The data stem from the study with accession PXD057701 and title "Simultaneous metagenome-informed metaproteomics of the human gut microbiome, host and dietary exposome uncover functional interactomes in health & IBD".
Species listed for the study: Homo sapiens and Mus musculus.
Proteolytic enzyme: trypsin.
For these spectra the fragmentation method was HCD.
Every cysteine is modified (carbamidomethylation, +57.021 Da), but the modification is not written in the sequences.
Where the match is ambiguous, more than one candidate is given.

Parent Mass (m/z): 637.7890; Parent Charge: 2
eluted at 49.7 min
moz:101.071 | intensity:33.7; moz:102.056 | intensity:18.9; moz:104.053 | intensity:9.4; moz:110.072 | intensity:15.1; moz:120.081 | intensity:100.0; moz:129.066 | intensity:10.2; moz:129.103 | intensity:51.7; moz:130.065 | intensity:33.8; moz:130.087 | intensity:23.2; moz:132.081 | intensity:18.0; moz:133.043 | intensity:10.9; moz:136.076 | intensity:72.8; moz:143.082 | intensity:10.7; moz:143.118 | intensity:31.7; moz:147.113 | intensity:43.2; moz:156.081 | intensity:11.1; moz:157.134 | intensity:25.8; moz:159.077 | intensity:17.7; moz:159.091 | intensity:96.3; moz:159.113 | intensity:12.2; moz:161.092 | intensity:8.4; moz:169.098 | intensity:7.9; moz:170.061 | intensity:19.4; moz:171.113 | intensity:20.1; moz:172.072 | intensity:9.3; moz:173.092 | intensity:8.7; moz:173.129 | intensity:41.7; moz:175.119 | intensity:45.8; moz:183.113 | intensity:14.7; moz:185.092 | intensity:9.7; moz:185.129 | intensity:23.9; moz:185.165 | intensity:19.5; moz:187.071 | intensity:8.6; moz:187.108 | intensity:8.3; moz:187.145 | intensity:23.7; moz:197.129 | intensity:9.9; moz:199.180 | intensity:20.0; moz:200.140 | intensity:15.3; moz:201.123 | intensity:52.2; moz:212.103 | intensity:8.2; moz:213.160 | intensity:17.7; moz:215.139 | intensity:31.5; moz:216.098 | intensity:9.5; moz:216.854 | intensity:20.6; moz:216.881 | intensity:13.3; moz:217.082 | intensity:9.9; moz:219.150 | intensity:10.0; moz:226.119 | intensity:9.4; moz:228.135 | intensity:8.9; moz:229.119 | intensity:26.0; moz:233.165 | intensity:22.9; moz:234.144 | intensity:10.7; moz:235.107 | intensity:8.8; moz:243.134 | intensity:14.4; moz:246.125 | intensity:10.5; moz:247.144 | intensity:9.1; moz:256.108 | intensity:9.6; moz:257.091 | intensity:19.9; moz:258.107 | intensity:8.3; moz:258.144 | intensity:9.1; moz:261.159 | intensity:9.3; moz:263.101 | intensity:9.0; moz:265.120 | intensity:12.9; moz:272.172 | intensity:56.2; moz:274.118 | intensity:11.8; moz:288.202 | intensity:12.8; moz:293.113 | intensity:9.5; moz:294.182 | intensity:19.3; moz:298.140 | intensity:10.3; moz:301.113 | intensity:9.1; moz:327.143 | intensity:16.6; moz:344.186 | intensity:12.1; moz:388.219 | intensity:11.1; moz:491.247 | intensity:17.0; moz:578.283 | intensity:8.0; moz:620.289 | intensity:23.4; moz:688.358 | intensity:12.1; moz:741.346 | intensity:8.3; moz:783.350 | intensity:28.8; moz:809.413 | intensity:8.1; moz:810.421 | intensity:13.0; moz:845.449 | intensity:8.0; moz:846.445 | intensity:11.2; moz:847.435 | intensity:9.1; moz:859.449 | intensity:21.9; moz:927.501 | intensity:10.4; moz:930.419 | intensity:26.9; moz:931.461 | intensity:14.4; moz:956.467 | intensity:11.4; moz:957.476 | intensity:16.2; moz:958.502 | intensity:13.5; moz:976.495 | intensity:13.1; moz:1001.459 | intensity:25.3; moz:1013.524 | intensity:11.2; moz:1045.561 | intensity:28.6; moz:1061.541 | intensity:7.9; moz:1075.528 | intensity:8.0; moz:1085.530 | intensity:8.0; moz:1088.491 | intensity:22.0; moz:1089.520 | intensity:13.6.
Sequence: WSAFYEEQSK
Posterior probability: 0.99
Other possibilities: none found
Formula: C59H79N13O19
Theoretical neutral mass: 1273.5615 Da
Error: +1.5 ppm
Backbone bonds with an ion: 8 of 9
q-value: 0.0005
Observed mass: 1273.563 Da
Order taken from the database: E7-Q8
Fragment assignments: 101.071 immonium Q | 102.056 immonium E | 120.081 immonium F | 129.103 y1-H2O | 130.087 y1-NH3 | 136.076 immonium Y | 147.113 y1 | 159.091 immonium W | 234.144 y2 | 246.125 a2 | 256.108 b2-H2O | 274.118 b2 | 327.143 b3-H2O | 491.247 y4 | 620.289 y5 | 783.350 y6 | 930.419 y7 | 1001.459 y8 | 1088.491 y9